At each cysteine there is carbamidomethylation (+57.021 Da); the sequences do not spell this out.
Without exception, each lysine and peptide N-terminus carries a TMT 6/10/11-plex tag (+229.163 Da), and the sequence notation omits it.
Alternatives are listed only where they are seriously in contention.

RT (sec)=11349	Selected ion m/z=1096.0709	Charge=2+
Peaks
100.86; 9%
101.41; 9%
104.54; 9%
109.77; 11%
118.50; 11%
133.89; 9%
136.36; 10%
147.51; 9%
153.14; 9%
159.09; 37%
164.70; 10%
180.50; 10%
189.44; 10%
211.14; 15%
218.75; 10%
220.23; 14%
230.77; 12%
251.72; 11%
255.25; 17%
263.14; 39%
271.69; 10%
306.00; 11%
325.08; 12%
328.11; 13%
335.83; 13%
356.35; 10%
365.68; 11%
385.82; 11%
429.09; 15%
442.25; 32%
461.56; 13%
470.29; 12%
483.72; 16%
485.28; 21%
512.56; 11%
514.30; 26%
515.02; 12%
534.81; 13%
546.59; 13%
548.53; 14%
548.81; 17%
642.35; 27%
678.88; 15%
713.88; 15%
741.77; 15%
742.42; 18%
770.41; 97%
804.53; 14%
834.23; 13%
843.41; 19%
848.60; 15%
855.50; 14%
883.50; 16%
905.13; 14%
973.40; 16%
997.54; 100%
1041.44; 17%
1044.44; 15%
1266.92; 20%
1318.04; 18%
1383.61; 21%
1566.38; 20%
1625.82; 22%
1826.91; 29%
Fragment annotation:
* 159.09 = Imm-W
* 263.14 = y(2)
* 514.30 = b(2)
* 548.81 = b(7)++
* 642.35 = b(3)
* 742.42 = a(4)
* 770.41 = b(4)
* 855.50 = a(5)
* 883.50 = b(5)
* 997.54 = b(6)
Assignment: FHQQINVYPLWLCPF (0.99)
Calculated monoisotopic mass: 2190.1287 Da
Precursor error: -0.7 ppm
Share of listed intensity explained: 34%
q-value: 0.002
Source protein: Delta(24)-sterol reductase (A0A3Q2E8B8)
Position in protein: 300-314
Termini: one end was not made by the enzyme
Order taken from the database: F1-H2, Y8-C13, P14-F15

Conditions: Sample species: Cyprinodon variegatus. Recorded for this sample: run type: fraction series; material: liver; sex: male; TMT mix: 5 ethinyl estradiol 100 ng/L pools and 5 solvent control (DMSO) pools; time: 7 days exposure. Enzymatic digestion was performed using trypsin. For these measurements the instrument was LTQ Orbitrap Elite.